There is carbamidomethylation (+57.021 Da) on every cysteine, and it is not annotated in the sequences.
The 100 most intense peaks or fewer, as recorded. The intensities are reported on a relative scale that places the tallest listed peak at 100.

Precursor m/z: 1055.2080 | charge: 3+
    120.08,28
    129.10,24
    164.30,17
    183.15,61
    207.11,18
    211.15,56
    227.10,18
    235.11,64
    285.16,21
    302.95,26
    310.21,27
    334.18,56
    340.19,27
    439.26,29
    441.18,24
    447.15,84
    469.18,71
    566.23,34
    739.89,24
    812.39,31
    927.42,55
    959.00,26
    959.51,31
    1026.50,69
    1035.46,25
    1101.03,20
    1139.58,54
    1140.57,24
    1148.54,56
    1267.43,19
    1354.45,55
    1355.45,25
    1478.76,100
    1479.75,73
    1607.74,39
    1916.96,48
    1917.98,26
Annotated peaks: 812.39 -> y7; 927.42 -> y8; 1026.50 -> y9; 1139.58 -> y10; 1478.76 -> y13; 739.89 -> y13 2+; 1916.96 -> y17; 959.00 -> y17 2+; 235.11 -> b2; 334.18 -> b3; 1035.46 -> b9; 1148.54 -> b10; 129.10 -> y1-H2O; 207.11 -> a2; 183.15 -> PI-CO internal; 211.15 -> PI internal; 227.10 -> EP internal; 285.16 -> NGL internal; 310.21 -> LVP internal; 340.19 -> PEI internal; 439.26 -> PIVE internal; 959.51 -> y17 2+ M+1
Peptide call: YAVICQENGLVPIVEPEILVDGS(+27.99)HDIQK (0.30)
Measured neutral mass: 3162.602 Da

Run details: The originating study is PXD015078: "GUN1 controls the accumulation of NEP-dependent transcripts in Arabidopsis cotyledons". In terms of species, the sample is from Arabidopsis thaliana. Conditions of this sample: strain: Col-0; genotype: wild type; material: seedlings (cotyledons); treatment: lincomycin; time: 6 days after sowing; extract: soluble protein fraction. Protease used: trypsin. Analysis was carried out on Q Exactive.